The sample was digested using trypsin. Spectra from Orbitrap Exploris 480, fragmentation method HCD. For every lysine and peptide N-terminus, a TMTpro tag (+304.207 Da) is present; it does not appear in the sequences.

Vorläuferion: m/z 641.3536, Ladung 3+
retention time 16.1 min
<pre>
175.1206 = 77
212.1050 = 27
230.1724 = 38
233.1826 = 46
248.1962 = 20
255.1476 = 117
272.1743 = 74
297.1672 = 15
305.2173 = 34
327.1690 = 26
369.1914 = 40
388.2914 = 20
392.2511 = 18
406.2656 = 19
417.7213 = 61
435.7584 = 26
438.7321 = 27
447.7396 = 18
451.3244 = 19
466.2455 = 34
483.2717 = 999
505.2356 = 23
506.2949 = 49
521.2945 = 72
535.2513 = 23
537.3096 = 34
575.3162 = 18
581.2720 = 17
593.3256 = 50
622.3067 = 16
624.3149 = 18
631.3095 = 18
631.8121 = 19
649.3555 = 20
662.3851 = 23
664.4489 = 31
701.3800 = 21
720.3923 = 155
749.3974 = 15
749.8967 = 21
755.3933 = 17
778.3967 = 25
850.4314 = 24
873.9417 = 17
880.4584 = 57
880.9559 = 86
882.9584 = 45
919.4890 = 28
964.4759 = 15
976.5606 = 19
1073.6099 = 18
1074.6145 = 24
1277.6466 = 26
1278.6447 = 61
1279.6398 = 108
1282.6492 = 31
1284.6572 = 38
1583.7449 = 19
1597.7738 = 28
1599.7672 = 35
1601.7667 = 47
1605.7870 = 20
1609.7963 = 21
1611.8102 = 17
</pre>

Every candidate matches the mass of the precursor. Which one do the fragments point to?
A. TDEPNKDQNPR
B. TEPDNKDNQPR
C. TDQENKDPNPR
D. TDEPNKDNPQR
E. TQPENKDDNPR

C fits best.

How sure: 99%
Peak annotations: 175.12 is y1, 212.11 is int. PN, 255.15 is y2-NH3, 272.17 is y2, 305.22 is whole tag, 369.19 is y3-NH3, 406.27 is b1, 466.25 is y4-NH3, 483.27 is y4, 521.29 is b2, 581.27 is y5-NH3, 649.36 is b3, 662.39 is int. NKD, 701.38 is y9++, 720.39 is b7++, 778.40 is b4